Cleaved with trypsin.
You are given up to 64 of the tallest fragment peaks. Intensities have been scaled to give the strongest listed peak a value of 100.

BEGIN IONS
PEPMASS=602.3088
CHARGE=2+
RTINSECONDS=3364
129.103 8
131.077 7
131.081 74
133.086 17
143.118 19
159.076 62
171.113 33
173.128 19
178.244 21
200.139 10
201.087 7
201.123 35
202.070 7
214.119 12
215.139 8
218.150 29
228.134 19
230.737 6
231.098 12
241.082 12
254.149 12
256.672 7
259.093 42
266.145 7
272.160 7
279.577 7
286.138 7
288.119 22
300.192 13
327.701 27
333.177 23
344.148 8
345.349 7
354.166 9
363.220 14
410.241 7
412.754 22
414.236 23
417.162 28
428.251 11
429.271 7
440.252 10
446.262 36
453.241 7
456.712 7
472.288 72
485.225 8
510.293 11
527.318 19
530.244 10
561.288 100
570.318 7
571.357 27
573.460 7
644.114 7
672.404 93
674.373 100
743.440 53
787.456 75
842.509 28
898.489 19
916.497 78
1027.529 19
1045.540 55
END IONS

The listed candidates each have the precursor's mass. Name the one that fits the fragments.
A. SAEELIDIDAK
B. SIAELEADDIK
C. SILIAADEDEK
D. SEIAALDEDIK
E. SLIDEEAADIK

A, SAEELIDIDAK. For the b and y ions, the match counts are 12 for A, 3 for B, 1 for C, 0 for D and 2 for E.

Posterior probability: 99%
Fragment ions: {"218.15": "y2", "333.18": "y3", "446.26": "y4", "561.29": "y5", "674.37": "y6", "787.46": "y7", "916.50": "y8", "1045.54": "y9", "159.08": "b2", "288.12": "b3", "417.16": "b4", "530.24": "b5", "129.10": "y1-H2O", "200.14": "y2-H2O", "201.12": "y2-NH3", "428.25": "y4-H2O", "898.49": "y8-H2O", "1027.53": "y9-H2O", "131.08": "a2", "201.09": "int AE", "231.10": "int EE-CO", "241.08": "int EE-H2O", "259.09": "int EE"}